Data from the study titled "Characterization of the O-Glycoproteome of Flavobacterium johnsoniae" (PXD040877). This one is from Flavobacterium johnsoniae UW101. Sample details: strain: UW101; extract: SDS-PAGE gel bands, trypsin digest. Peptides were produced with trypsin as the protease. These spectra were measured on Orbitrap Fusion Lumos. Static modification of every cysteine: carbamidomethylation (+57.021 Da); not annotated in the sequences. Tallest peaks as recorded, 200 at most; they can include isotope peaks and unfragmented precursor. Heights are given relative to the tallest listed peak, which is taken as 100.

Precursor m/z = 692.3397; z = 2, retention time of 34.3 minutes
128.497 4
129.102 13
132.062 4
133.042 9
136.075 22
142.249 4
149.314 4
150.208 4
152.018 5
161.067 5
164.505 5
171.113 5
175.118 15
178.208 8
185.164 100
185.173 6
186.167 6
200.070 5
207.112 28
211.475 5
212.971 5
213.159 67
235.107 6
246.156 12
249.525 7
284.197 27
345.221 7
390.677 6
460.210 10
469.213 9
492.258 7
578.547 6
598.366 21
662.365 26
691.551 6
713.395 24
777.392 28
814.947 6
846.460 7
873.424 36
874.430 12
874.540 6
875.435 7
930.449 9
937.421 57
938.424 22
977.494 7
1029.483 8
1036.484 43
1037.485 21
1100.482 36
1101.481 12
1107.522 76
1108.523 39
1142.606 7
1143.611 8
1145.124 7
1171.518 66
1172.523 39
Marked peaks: 175.12 (y1 +R); 246.16 (y2 +A); 345.22 (y3 +V); 492.26 (y4 +M[Oxidation]); 662.37 (y6 +GL); 777.39 (y7 +D); 937.42 (y8 +C); 469.21 (y8++); 1100.48 (y9 +Y); 1171.52 (y10 +A); 213.16 (b2 +IV); 284.20 (b3 +A); 598.37 (y6-CH4SO); 713.40 (y7-CH4SO); 873.42 (y8-CH4SO); 460.21 (y8-H2O++); 1036.48 (y9-CH4SO); 1107.52 (y10-CH4SO); 185.16 (a2); 171.11 (internal VA); 207.11 (internal AY-CO); 235.11 (internal AY); 133.04 (Imm-C(cam)); 136.08 (Imm-Y); 186.17 (a2 13C); 874.43 (y8-CH4SO 13C); 875.44 (y8-CH4SO 13C2); 938.42 (y8 13C); 1037.49 (y9-CH4SO 13C); 1101.48 (y9 13C); 1108.52 (y10-CH4SO 13C); 1172.52 (y10 13C)
Assignment: IVAYCDGLM[Oxidation]VAR (0.99)
PTMs: oxidation on M9; Formula: C59H98N16O18S2; Share of listed intensity explained: 84%; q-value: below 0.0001; Neutral mass: 1382.665 Da; Residues the ladder does not order: I1-V2, G7-L8